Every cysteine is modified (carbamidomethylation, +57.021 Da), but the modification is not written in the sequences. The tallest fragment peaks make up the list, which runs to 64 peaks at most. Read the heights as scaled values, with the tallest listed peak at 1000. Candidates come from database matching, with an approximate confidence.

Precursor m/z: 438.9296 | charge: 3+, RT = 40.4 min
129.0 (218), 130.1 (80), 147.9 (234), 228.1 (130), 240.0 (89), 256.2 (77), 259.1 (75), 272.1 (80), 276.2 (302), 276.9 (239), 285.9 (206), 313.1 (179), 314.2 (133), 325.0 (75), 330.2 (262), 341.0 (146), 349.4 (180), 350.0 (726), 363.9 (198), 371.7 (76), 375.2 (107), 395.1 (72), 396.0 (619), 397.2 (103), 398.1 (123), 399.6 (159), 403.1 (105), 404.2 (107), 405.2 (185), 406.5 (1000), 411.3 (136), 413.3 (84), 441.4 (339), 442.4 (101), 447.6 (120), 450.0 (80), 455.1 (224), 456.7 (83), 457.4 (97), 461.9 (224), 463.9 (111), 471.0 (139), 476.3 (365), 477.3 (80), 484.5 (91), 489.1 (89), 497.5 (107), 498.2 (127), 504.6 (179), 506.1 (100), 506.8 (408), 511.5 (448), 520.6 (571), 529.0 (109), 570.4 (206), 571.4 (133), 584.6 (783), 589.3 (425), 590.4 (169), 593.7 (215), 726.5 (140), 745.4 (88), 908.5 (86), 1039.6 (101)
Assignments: a2+ = 228.1; b2+ = 256.2; y2-NH3+ = 259.1; y2+ = 276.2; b5++ = 285.9; b3+ = 313.1; b7++ = 363.9; y3+ = 375.2; b8-H2O++ = 411.3; a4+ = 413.3; b4+ = 441.4; b4+ isotope = 442.4; b9-H2O++ = 461.9; b9++ = 471.0; y4+ = 476.3; y4+ isotope = 477.3; b10-H2O++ = 511.5; b10++ = 520.6; b5+ = 570.4; b11++ = 584.6; y5+ = 589.3; y5+ isotope = 590.4; b7+ = 726.5; y7+ = 745.4; b10+ = 1039.6
Peptide candidates:
1. RVGKEGVITVKE 99%
Mods: none; Formula: C57H103N17O18; Bonds covered: 9 of 11; Protein match: Heat shock protein 60, mitochondrial (hsp60, Q09864); Measured neutral mass: 1313.767 Da; Residues the ladder does not order: R1-V2, G6-V7

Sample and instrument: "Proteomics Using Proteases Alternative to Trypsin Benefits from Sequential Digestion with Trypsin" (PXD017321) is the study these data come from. The sample derives from Schizosaccharomyces pombe OY26. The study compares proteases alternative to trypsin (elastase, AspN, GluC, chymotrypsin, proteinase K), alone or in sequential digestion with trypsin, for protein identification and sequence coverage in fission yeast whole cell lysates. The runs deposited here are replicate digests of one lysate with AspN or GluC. Protease for the digest: Glu-C. Instrument and fragmentation method: LTQ Orbitrap Elite, CID. Fragment tolerance: 0.5 m/z.